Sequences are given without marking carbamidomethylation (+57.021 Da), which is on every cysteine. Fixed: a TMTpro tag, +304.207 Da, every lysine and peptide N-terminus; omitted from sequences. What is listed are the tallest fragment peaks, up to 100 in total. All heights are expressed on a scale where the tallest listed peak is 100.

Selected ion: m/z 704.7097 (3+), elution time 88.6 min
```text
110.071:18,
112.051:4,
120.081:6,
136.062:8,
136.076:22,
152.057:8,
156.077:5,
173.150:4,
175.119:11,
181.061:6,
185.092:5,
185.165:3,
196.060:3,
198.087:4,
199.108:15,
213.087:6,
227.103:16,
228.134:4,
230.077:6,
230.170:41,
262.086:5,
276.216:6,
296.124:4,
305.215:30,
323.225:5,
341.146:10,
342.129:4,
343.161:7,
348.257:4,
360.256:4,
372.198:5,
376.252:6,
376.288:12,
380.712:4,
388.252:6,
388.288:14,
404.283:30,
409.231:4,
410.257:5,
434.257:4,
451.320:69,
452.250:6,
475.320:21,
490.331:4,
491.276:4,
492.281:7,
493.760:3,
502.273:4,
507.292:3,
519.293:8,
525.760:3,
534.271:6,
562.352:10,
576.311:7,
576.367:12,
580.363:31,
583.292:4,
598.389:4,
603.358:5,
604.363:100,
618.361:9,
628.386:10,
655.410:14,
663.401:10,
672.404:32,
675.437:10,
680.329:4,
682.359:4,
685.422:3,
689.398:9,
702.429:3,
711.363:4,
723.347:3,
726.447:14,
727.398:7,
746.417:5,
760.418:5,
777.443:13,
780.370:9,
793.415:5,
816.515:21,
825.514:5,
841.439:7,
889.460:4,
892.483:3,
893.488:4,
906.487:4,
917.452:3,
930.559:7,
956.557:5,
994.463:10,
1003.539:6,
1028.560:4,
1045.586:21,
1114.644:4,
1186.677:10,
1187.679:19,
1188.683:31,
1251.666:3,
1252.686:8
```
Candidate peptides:
1) VAEVLNDPENM[Oxidation]EK [near certain]
Modified residues: oxidation on M11; Formula: C78[13C]14H152N18[15N]4O31S; Calculated monoisotopic mass: 2111.1066 Da; Matched intensity: 44%; Backbone bonds with an ion: 10 of 12; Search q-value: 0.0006; From protein: Kinesin light chain 1 (KLC1, Q07866); Residues: 506-518; Species: Homo sapiens; Precursor neutral mass: 2111.107 Da; Residues whose order the peaks leave open: V4-L5, P8-E9
Marked peaks:
y1 451.320
y2 580.363
y3 727.398
y4 841.439
y6²⁺ 534.271
b1 404.283
b2 475.320
b3 604.363
b5 816.515
b6 930.559
b7 1045.586
y2-H2O 562.352
y3-CH4SO 663.401
y4-CH4SO 777.443
y5-CH4SO 906.487
y6-CH4SO 1003.539
y6-CH4SO²⁺ 502.273
y6-NH3²⁺ 525.760
b4-H2O 685.422
b7-NH3 1028.560
a1 376.288
a3 576.367
int. PEN 341.146
int. DPE 342.129
int. LND 343.161
whole tag 305.215
Another precursor seems to contribute: M[Oxidation]MVAGFK (2+), giving b2 583.292, y2 598.389, y3 655.410, b3 682.359, y4 726.447, y5 825.514, y6 956.557

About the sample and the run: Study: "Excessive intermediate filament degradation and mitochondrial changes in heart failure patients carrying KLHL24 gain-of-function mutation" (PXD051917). Organism: Homo sapiens. Cleaved with trypsin. The spectra come from Orbitrap Exploris 480, and fragmentation was by HCD.